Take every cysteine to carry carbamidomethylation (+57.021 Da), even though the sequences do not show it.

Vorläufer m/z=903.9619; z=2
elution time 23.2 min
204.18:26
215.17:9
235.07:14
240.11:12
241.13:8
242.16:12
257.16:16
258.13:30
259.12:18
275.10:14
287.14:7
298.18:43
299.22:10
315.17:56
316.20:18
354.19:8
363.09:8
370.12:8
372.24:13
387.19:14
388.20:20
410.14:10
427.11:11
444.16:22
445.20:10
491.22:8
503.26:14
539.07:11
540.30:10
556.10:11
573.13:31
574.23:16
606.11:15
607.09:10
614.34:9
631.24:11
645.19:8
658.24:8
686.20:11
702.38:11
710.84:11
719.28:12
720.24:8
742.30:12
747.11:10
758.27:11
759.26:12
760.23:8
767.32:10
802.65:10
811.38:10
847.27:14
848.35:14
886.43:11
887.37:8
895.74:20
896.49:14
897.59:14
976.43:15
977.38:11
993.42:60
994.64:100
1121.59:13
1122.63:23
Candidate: WQEEIKPHQQDLQK, 99%
Mods: none; Elemental formula: C80H123N23O25; Bonds covered: 11 of 13; Source protein: Uncharacterized membrane protein YhaH (yhaH, O07516); Position in protein: 87-100; Taxon: Bacillus subtilis
Ions assigned:
275.10 → y2
388.20 → y3
503.26 → y4
631.24 → y5
759.26 → y6
896.49 → y7
993.42 → y8
1121.59 → y9
315.17 → b2
444.16 → b3
573.13 → b4
686.20 → b5
257.16 → y2-H2O
258.13 → y2-NH3
370.12 → y3-H2O
742.30 → y6-NH3
976.43 → y8-NH3
298.18 → b2-NH3
427.11 → b3-NH3
556.10 → b4-NH3
287.14 → a2
658.24 → a5
977.38 → y8-NH3 isotope

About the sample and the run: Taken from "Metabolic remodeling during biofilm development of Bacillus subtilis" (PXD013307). In terms of species, the sample is from Bacillus subtilis subsp. subtilis NCIB 3610 = ATCC 6051 = DSM 10. Sample conditions: strain: NCIB 3610; material: pellicle biofilm cells; time: 28 h. Digestion of the proteins employed trypsin. Dissociation method: HCD. Fragment masses are of low resolution, good to about 0.5 m/z.